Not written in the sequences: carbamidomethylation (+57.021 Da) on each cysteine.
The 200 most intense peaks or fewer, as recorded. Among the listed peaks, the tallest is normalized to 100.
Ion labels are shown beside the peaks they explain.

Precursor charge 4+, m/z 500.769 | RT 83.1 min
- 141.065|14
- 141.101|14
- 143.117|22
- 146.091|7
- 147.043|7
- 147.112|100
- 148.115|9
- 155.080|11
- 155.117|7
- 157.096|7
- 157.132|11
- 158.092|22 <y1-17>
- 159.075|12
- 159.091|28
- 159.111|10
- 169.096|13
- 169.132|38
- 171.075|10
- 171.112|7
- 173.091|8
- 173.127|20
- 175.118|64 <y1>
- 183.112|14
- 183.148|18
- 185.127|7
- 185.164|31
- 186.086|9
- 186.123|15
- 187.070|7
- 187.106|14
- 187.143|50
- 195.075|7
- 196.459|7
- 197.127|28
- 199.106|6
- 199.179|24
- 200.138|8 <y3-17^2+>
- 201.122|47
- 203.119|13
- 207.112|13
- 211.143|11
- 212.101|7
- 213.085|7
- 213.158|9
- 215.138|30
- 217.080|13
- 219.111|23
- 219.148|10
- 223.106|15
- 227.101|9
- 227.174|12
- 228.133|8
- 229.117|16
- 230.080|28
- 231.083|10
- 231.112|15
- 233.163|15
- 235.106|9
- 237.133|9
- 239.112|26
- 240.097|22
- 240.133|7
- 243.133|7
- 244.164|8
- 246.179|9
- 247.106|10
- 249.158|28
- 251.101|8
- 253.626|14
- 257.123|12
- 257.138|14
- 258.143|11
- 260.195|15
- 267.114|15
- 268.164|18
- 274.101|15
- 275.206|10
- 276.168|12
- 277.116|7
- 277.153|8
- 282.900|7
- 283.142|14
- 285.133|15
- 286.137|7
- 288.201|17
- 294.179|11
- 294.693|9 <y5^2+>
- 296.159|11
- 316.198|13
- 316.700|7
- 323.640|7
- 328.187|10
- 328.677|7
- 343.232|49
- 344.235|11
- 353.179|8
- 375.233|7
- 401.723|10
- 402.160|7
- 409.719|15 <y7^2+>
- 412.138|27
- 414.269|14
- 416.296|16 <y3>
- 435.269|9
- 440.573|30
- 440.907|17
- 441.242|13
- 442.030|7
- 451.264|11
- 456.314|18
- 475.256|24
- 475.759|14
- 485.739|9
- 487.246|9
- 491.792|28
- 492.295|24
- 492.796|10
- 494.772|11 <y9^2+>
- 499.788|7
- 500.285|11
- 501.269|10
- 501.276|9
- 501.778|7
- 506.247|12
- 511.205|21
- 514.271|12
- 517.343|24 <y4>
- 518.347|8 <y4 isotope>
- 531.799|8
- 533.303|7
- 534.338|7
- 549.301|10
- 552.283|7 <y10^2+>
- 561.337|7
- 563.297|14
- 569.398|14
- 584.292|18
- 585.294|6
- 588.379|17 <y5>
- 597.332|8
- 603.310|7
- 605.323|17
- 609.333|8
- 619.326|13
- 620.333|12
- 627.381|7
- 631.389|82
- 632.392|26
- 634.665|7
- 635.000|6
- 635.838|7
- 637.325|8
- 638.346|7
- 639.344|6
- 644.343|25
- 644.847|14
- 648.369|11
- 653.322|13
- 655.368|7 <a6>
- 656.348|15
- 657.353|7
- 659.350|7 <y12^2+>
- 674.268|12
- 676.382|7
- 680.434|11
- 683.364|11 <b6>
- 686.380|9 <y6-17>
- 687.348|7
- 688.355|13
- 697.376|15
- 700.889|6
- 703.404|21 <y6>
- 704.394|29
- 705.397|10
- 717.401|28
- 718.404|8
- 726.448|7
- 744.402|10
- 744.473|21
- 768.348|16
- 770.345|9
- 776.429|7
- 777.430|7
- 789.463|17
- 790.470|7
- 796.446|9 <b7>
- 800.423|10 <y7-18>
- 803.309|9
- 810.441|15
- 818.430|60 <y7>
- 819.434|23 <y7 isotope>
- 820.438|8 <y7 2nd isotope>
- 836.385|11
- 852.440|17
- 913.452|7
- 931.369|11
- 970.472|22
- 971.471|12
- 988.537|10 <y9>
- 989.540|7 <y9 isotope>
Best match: VCGRPLITDGIDDATLKR [probable]
Elemental formula: C84H146N26O28S | Intensity explained: 13% | Cleavages seen: 10 of 17 | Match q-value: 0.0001 | Protein's organism: Sparus aurata | Neutral mass: 1999.047 Da

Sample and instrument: The sample was obtained from Sparus aurata. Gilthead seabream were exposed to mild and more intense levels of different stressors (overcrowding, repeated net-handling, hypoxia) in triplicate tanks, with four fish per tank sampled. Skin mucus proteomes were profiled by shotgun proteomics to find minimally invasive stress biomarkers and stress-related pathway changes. Recorded for this sample: material: skin mucus; treatment: hypoxia. The peptides result from digestion with trypsin. The measurements were made on Q Exactive.